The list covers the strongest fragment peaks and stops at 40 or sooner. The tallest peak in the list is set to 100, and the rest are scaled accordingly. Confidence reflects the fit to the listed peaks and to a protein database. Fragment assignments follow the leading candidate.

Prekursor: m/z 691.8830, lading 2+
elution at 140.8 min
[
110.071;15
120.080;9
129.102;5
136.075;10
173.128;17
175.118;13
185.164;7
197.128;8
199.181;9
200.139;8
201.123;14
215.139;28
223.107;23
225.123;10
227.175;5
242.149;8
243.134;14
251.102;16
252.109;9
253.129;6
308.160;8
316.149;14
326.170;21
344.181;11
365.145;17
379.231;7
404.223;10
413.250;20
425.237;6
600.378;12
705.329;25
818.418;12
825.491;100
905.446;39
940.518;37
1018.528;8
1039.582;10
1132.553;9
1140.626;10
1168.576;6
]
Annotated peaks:
y1 +R	175.118
y6	600.378
y8 +PQ	825.491
y8^2	413.250
y9 +D	940.518
y10 +V	1039.582
y11 +T	1140.626
b2 +EL	243.134
b3 +T	344.181
b2-H2O	225.123
b3-H2O	326.170
b4-H2O	425.237
a2	215.139
int(TV-CO)	173.128
int(TV)	201.123
int(GAL)	242.149
int(TVD)	316.149
Suggested sequence: ELTVDPQGALAIR (confidence 99%)
Monoisotopic mass: 1381.7565 Da; Mass error: -3.7 ppm; Matched intensity: 56%; Bond coverage: 6 of 12; From protein: Importin-9 (IPO9, Q96P70); Protein positions: 62-74; Protein's organism: Homo sapiens
Another precursor seems to contribute: SYNISIWDTAGR/2 at m/z 691.84, with b2 251.102, b3 365.145, y4 404.223, y6 705.329, y7 818.418, y8 905.446, y9 1018.528

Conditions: Sample from Homo sapiens. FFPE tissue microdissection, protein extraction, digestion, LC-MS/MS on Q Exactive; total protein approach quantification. Sample conditions: material: colorectal tissue, microdissected cells (FFPE); clinical group: normal mucosa. Note that fragmentation was by HCD.